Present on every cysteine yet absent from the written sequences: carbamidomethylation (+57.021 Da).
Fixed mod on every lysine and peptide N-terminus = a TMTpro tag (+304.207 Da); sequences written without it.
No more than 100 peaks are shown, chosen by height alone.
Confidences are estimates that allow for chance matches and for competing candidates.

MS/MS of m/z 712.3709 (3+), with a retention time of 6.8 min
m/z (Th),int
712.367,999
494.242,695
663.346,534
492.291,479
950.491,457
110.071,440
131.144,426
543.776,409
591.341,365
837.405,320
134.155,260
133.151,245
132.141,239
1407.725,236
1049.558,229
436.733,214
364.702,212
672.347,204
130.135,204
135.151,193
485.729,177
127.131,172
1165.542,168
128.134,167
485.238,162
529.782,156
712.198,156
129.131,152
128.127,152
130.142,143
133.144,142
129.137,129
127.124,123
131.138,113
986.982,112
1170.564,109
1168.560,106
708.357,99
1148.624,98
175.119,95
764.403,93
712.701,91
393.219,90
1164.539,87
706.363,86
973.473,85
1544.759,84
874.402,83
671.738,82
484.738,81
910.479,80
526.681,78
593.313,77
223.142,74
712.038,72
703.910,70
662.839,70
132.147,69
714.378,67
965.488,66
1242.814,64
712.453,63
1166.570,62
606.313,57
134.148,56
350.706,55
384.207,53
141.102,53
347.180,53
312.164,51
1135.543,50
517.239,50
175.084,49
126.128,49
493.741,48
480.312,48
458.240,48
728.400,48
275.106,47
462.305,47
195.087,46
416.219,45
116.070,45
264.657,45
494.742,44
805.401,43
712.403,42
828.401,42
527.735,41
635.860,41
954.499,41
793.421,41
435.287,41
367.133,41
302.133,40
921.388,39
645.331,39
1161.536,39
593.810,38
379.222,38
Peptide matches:
#1 ASQHGSDVVIETDFGLR	firm, 99%
Chemical formula: C86[13C]7H148N24[15N]2O31 | Share of listed intensity explained: 71% | Protein: IgGFc-binding protein (FCGBP, Q9Y6R7) | Organism: Homo sapiens | Precursor neutral mass: 2134.091 Da | Residues whose order the peaks leave open: A1-Q3, T12-D13, F14-L16
Ion assignments: 712.367 is parent^3 | 494.242 is b7^2 | 492.291 is y4 | 950.491 is y8 | 110.071 is immonium H | 131.144 is tag reporter | 543.776 is b8^2 | 591.341 is b3 | 837.405 is y7 | 134.155 is tag reporter | 133.151 is tag reporter | 132.141 is tag reporter | 1407.725 is y13 | 1049.558 is y9 | 436.733 is b6^2 | 364.702 is b4^2 | 130.135 is tag reporter | 135.151 is tag reporter | 485.729 is b7-NH3^2 | 127.131 is tag reporter | 128.134 is tag reporter | 485.238 is b7-H2O^2 | 129.131 is tag reporter | 128.127 is tag reporter | 130.142 is tag reporter | 133.144 is tag reporter | 129.137 is tag reporter | 127.124 is tag reporter | 131.138 is tag reporter | 708.357 is y6 | 1148.624 is y10 | 175.119 is y1 | 712.701 is parent^3 13C | 393.219 is b5^2 | 706.363 is parent-H2O^3 | 1544.759 is y14 | 593.313 is b9^2 | 132.147 is tag reporter | 714.378 is b11^2 | 134.148 is tag reporter | 384.207 is b5-H2O^2 | 126.128 is tag reporter | 728.400 is b4 | 195.087 is internal HG | 494.742 is b7^2 13C | 828.401 is y15-NH3^2 | 435.287 is a2 | 302.133 is internal SDV | 593.810 is b9^2 13C

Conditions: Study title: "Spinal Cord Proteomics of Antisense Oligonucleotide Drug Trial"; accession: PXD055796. In terms of species, the sample is from Homo sapiens. Experimental condition: run type: fraction series; material: spinal cord tissue; extract: high-pH reversed-phase peptide fraction; fraction: 58. The enzyme used for digestion was trypsin. Instrument: Orbitrap Astral; fragmentation: HCD.